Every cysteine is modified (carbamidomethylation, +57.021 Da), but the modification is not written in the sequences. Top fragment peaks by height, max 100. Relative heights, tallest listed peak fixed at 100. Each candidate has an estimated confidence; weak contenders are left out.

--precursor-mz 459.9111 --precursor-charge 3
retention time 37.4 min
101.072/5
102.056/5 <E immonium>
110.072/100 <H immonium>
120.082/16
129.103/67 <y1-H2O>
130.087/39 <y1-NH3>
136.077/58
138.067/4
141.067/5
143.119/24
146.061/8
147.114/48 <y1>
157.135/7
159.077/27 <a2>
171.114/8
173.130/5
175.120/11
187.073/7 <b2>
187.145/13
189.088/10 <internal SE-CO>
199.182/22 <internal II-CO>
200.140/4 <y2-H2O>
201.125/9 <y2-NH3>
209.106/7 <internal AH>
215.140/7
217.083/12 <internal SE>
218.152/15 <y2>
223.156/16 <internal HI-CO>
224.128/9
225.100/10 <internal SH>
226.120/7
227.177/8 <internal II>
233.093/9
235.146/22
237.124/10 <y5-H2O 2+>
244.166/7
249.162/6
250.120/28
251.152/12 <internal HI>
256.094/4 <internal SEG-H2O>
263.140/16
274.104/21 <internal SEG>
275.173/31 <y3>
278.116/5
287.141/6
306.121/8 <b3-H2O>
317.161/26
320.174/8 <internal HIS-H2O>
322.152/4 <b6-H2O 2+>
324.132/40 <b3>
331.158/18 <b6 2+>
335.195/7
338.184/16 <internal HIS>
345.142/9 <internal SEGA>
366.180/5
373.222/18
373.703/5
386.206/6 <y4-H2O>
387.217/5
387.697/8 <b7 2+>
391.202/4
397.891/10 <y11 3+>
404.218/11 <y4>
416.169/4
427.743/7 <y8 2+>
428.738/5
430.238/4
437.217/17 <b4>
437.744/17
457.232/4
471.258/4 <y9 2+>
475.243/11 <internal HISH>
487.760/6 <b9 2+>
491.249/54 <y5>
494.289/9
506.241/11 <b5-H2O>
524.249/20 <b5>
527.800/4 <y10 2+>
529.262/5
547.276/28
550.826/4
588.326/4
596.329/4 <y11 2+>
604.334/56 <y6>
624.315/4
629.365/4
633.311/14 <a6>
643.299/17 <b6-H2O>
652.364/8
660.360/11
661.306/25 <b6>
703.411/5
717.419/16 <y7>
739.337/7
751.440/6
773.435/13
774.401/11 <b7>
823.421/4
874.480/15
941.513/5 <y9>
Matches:
- DAHISHIISEGAK - high
PTMs: none
Formula: C59H96N18O20
Monoisotopic mass: 1376.7048 Da
Backbone bonds with an ion: 11 of 12
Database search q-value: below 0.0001
Protein: HIG1 domain-containing protein (CAALFM_C108610CA, Q59QA9)
Residues: 10-22
Species: Candida albicans

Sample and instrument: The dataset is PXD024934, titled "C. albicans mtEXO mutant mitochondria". Sample organism: Candida albicans. Sample conditions: material: isolated mitochondria; extract: FASP trypsin digest. Cleaved with trypsin. For these measurements the instrument was LTQ Orbitrap Elite and fragmentation was done by HCD.